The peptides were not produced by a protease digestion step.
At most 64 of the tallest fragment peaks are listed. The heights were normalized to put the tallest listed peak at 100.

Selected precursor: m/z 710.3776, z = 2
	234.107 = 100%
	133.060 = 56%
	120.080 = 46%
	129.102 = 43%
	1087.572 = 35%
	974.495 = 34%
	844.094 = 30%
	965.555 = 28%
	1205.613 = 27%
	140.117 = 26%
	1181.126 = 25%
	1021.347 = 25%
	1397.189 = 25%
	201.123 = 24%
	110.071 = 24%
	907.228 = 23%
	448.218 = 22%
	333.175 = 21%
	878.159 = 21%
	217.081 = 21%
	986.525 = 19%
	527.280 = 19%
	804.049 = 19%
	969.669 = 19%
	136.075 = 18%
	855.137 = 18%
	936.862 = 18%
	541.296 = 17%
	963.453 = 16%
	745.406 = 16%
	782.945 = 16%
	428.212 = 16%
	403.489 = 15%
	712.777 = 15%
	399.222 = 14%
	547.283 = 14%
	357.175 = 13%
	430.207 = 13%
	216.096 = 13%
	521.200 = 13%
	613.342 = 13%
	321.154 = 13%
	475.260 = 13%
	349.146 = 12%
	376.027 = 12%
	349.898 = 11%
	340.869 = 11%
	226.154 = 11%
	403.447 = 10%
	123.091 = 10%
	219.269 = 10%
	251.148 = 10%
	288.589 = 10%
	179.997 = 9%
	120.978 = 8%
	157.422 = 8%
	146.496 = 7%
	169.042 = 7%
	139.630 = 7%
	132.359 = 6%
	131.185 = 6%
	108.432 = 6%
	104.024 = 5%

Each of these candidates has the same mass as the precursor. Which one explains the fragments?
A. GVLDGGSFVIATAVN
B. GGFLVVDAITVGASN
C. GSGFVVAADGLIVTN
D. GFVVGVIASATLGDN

Candidate C, GSGFVVAADGLIVTN.

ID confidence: confident
Fragment ions: 234.107 is y2; 133.060 is y1; 120.080 is F immonium; 1087.572 is b12; 974.495 is b11; 448.218 is b5; 333.175 is y3; 217.081 is y2-NH3; 399.222 is DGLI internal; 547.283 is b6; 357.175 is VAAD internal; 430.207 is b5-H2O; 216.096 is y2-H2O; 321.154 is a4; 349.146 is b4